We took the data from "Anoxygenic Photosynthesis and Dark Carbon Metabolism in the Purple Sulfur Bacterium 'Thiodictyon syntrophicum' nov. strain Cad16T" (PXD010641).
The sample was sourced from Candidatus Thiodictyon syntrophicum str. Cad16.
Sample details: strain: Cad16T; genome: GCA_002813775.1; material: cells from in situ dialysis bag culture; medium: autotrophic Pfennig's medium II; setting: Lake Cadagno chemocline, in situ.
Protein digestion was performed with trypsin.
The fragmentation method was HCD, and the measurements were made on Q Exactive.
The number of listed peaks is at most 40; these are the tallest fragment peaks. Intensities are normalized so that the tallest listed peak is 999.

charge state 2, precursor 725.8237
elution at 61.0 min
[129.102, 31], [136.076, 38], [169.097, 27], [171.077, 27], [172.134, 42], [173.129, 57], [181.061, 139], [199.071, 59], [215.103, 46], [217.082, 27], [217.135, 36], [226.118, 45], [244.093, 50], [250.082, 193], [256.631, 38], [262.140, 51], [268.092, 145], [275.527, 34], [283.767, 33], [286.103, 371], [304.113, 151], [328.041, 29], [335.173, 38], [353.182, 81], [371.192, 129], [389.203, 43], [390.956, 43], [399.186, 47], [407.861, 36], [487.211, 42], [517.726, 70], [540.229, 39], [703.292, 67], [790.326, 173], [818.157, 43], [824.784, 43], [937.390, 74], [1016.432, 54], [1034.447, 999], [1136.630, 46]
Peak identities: 262.140 y2, 540.229 y4, 703.292 y5, 790.326 y6, 937.390 y7, 1034.447 y8, 517.726 y8++, 217.082 b2, 304.113 b3, 129.102 y1-H2O, 1016.432 y8-H2O, 199.071 b2-H2O, 286.103 b3-H2O, 399.186 b4-H2O, 136.076 Y immonium
Rank 1: ESSIPFSYYDDK 99%
Molecular formula: C66H91N13O24
Calculated monoisotopic mass: 1449.6300 Da
Precursor error: +2.0 ppm
Explained intensity: 60%
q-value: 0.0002
From protein: Amino acid ABC transporter substrate-binding protein (THSYN_10905, A0A2K8U749)
Taxon: Candidatus Thiodictyon
Precursor neutral mass: 1449.633 Da
Residues the ladder does not order: E1-S2, Y9-D10, D11-K12